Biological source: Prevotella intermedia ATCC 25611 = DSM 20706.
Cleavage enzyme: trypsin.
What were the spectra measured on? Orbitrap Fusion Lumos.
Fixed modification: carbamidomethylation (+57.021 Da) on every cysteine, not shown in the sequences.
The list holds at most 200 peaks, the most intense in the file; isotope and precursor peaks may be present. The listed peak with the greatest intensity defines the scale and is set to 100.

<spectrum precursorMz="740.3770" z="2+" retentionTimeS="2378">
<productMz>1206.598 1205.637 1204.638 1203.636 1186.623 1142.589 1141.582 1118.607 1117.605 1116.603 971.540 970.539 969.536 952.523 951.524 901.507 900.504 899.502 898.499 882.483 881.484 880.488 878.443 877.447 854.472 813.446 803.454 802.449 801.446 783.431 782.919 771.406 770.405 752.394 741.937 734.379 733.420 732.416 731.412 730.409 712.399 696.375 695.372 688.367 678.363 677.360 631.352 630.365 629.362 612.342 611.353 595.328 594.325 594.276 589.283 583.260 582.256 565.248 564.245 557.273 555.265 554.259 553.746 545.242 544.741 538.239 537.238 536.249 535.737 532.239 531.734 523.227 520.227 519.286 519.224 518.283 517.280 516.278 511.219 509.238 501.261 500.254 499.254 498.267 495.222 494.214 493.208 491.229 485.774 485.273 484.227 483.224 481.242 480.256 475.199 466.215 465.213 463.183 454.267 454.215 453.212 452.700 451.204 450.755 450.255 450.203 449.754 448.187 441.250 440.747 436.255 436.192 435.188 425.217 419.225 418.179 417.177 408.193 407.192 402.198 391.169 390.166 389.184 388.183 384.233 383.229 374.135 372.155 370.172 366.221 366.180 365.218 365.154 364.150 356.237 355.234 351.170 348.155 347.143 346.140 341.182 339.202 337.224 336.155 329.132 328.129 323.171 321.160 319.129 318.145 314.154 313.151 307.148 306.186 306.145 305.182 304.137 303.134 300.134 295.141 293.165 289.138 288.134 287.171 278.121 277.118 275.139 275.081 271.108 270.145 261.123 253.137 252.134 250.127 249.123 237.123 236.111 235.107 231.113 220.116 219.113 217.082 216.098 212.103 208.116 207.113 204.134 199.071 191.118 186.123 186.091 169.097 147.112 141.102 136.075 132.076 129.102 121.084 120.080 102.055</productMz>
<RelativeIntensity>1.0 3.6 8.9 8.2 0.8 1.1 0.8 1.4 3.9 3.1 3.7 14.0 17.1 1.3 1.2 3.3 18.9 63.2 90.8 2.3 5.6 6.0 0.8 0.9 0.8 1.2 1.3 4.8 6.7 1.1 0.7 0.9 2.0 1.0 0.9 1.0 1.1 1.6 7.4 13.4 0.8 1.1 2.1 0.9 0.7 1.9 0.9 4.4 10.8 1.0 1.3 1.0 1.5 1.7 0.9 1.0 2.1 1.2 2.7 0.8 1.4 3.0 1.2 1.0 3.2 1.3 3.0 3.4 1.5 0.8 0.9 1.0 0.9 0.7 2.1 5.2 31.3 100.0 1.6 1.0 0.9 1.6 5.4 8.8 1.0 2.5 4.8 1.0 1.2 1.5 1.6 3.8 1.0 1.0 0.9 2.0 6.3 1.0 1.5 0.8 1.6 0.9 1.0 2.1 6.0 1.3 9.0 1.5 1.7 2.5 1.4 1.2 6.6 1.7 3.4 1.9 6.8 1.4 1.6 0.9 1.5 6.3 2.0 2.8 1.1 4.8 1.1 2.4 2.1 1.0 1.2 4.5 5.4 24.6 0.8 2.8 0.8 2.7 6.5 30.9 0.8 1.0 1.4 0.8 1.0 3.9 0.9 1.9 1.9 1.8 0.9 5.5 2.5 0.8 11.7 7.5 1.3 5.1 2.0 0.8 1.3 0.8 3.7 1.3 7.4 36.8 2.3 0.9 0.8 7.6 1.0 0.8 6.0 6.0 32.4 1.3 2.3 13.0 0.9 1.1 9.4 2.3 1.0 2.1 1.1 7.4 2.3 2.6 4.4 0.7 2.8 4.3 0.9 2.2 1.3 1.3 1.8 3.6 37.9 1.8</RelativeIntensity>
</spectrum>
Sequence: FESFAPATLPNTGK
P(correct): 99%
Chemical formula: C68H102N16O21 | Cleavages seen: 12 of 13 | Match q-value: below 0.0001 | Precursor neutral mass: 1478.739 Da | Residues whose order the peaks leave open: F1-E2
Annotated peaks: 147.11 -> y1, 204.13 -> y2, 305.18 -> y3, 419.23 -> y4, 516.28 -> y5, 629.36 -> y6, 730.41 -> y7, 801.45 -> y8, 898.50 -> y9, 449.75 -> y9++, 969.54 -> y10, 485.27 -> y10++, 1116.60 -> y11, 1203.64 -> y12, 277.12 -> b2, 364.15 -> b3, 511.22 -> b4, 582.26 -> b5, 129.10 -> y1-H2O, 186.12 -> y2-H2O, 287.17 -> y3-H2O, 402.20 -> y4-NH3, 498.27 -> y5-H2O, 499.25 -> y5-NH3, 611.35 -> y6-H2O, 712.40 -> y7-H2O, 783.43 -> y8-H2O, 880.49 -> y9-H2O, 440.75 -> y9-H2O++, 951.52 -> y10-H2O, 346.14 -> b3-H2O, 493.21 -> b4-H2O, 564.25 -> b5-H2O, 249.12 -> a2, 336.16 -> a3, 483.22 -> a4, 554.26 -> a5, 141.10 -> int. AP-CO, 169.10 -> int. AP, 191.12 -> int. FA-CO, 199.07 -> int. ES-H2O, 207.11 -> int. SF-CO, 212.10 -> int. PN, 216.10 -> int. NT, 217.08 -> int. ES, 219.11 -> int. FA, 235.11 -> int. SF, 252.13 -> int. PAT-H2O, 270.15 -> int. PAT, 288.13 -> int. SFA-H2O, 295.14 -> int. PNT-H2O, 306.15 -> int. SFA, 313.15 -> int. PNT, 341.18 -> int. APAT, 370.17 -> int. PNTG, 383.23 -> int. PATL, 435.19 -> int. ESFA, 594.33 -> int. PATLPN, 102.06 -> E immonium, 120.08 -> F immonium, 121.08 -> F immonium M+1, 208.12 -> int. SF-CO M+1, 220.12 -> int. FA M+1, 236.11 -> int. SF M+1, 250.13 -> a2 M+1, 253.14 -> int. PAT-H2O M+1, 278.12 -> b2 M+1, 289.14 -> int. SFA-H2O M+1, 306.19 -> y3 M+1, 307.15 -> int. SFA M+1, 314.15 -> int. PNT M+1, 347.14 -> b3-H2O M+1, 365.15 -> b3 M+1, 384.23 -> int. PATL M+1, 436.19 -> int. ESFA M+1, 441.25 -> y9-H2O++ M+1, 450.26 -> y9++ M+1, 450.76 -> y9++ M+2, 484.23 -> a4 M+1, 485.77 -> y10++ M+1, 494.21 -> b4-H2O M+1, 495.22 -> b4-H2O M+2, 500.25 -> y5-NH3 M+1, 501.26 -> y5-NH3 M+2, 517.28 -> y5 M+1, 518.28 -> y5 M+2, 519.29 -> y5 M+3, 555.27 -> a5 M+1, 565.25 -> b5-H2O M+1, 583.26 -> b5 M+1, 595.33 -> int. PATLPN M+1, 630.37 -> y6 M+1, 731.41 -> y7 M+1, 732.42 -> y7 M+2, 733.42 -> y7 M+3, 802.45 -> y8 M+1, 803.45 -> y8 M+2, 881.48 -> y9-H2O M+1, 882.48 -> y9-H2O M+2, 899.50 -> y9 M+1, 900.50 -> y9 M+2, 901.51 -> y9 M+3, 952.52 -> y10-H2O M+1, 970.54 -> y10 M+1, 971.54 -> y10 M+2, 1117.61 -> y11 M+1, 1118.61 -> y11 M+2, 1204.64 -> y12 M+1, 1205.64 -> y12 M+2